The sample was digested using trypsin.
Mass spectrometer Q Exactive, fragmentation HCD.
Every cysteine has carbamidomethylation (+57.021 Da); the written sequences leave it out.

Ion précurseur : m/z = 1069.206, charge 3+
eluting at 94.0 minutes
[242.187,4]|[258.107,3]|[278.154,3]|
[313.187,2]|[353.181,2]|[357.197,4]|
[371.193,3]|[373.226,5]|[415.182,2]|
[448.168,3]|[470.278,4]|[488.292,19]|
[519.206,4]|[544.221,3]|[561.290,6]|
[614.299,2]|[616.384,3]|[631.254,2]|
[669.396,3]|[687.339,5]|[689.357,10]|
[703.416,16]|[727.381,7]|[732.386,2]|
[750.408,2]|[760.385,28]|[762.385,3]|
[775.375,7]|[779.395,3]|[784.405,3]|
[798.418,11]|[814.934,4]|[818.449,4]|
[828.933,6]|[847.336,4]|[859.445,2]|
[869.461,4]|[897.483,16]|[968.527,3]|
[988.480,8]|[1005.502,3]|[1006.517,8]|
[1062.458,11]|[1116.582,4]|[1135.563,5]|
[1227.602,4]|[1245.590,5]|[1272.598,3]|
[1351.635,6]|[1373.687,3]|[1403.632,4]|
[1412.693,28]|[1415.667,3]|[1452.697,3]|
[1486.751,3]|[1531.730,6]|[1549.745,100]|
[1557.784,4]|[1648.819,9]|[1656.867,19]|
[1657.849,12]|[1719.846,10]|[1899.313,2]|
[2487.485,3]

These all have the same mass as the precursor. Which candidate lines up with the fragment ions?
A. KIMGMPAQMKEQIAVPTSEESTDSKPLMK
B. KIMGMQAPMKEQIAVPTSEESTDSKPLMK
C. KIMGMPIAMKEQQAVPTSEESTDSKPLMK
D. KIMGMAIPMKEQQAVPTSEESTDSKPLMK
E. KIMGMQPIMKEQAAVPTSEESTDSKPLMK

B, namely KIMGMQAPMKEQIAVPTSEESTDSKPLMK.

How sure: 99%
Explained peaks:
- 1549.75: y14
- 760.39: b7
- 488.29: y4
- 1656.87: b15
- 703.42: y6
- 689.36: b6
- 1719.85: y16
- 1648.82: y15
- 1006.52: y9
- 988.48: b9
- 727.38: internal-PMKEQI
- 775.38: y14++
- 1531.73: y14-H2O
- 828.93: b15++
- 561.29: b5
- 1351.64: y12
- 1135.56: y10
- 1245.59: b11
- 687.34: b12++
- 373.23: b3
- 818.45: y7
- 1557.78: b14
- 1116.58: b10
- 242.19: b2
- 357.20: internal-PMK
- 1227.60: b11-H2O
- 470.28: y4-H2O
- 278.15: y2
- 1452.70: y13
- 448.17: internal-MGMQ
- 616.38: y5
- 779.40: b14++
- 371.19: internal-EQI
- 258.11: internal-EQ
- 1373.69: b12
- 1486.75: b13
- 631.25: internal-PTSEES
- 732.39: a7
- 313.19: internal-QIA
- 614.30: b11-H2O++
- 415.18: internal-PTSE
- 353.18: internal-EQI-H2O